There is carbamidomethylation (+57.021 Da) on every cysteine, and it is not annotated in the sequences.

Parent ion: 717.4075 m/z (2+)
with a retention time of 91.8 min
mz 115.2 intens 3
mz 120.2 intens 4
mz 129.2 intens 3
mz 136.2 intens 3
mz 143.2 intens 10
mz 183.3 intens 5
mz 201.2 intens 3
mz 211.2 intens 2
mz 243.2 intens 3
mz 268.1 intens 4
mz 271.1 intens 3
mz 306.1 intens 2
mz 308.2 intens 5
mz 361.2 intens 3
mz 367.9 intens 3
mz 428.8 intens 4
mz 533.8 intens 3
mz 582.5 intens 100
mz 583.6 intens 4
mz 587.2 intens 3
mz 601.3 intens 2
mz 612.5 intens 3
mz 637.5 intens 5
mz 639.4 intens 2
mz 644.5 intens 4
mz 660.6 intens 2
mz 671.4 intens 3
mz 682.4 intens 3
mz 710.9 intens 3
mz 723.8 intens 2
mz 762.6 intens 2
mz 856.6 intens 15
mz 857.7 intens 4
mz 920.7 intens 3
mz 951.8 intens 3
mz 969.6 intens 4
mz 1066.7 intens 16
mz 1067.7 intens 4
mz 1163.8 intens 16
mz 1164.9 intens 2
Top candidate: AAQPPLPVLWWR
Confidence in the match: 99%
Other possibilities: none in contention
Modifications: none; Chemical formula: C71H104N18O14; Explained intensity: 70%
Peak annotations: 115.2 a2, 143.2 b2, 243.2 a3, 271.1 b3, 361.2 y2, 428.8 y6 2+, 582.5 y9 2+, 660.6 y4, 856.6 y6, 857.7 y6 13C, 969.6 y7, 1066.7 y8, 1067.7 y8 13C, 1163.8 y9, 1164.9 y9 13C

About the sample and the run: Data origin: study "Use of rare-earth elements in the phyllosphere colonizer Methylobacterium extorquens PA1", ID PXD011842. This sample is of Methylorubrum extorquens PA1 origin. Sample conditions: strain: PA1; material: bacterial cells. The enzyme used for digestion was trypsin. Instrument: Orbitrap Fusion, HCD. The fragment scans are low resolution (about ±0.5 m/z).